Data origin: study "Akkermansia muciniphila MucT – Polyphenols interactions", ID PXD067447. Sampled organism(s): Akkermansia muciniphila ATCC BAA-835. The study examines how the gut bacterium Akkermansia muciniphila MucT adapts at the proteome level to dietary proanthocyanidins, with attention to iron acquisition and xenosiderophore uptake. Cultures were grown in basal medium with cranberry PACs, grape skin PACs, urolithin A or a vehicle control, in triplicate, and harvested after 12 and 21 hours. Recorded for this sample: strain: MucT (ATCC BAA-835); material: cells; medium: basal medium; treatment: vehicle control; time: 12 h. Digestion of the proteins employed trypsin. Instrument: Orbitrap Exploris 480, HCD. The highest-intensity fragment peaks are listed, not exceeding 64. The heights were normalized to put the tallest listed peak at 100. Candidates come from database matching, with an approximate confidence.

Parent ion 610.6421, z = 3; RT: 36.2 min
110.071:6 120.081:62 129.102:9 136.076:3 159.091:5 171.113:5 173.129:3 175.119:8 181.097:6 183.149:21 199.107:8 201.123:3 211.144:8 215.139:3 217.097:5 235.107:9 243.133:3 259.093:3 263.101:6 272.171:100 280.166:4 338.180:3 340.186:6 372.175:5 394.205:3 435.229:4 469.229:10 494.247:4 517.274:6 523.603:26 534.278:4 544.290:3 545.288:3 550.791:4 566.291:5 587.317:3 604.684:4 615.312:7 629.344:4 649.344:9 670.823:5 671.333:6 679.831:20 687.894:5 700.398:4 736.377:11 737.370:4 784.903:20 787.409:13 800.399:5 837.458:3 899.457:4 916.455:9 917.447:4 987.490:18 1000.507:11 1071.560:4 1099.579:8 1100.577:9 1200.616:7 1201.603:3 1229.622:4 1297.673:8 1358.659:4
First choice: GGFPIEEIAEGTYKYR
Reliability: confident
Alternatives: n/a
Mods: none; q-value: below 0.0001; Organism: Akkermansia muciniphila; Observed mass: 1828.904 Da
Peak identities: 175.119 -> y1+ | 338.180 -> y2+ | 629.344 -> y4+ | 787.409 -> y6+ | 394.205 -> y6++ | 916.455 -> y7+ | 987.490 -> y8+ | 494.247 -> y8++ | 1100.577 -> y9+ | 550.791 -> y9++ | 1229.622 -> y10+ | 615.312 -> y10++ | 1358.659 -> y11+ | 679.831 -> y11++ | 736.377 -> y12++ | 784.903 -> y13++ | 523.603 -> y13+++ | 670.823 -> y11-H2O++ | 340.186 -> internal PIE | 372.175 -> internal IEE | 469.229 -> internal PIEE | 120.081 -> immonium F | 136.076 -> immonium Y
Further peaks fit a co-eluting peptide: FDPTVTVSFHLTVDPR, 3+, precursor 610.98. Ions: 263.101 -> b2+ | 272.171 -> y2+ | 587.317 -> y5+ | 700.398 -> y6+ | 837.458 -> y7+ | 1071.560 -> y9+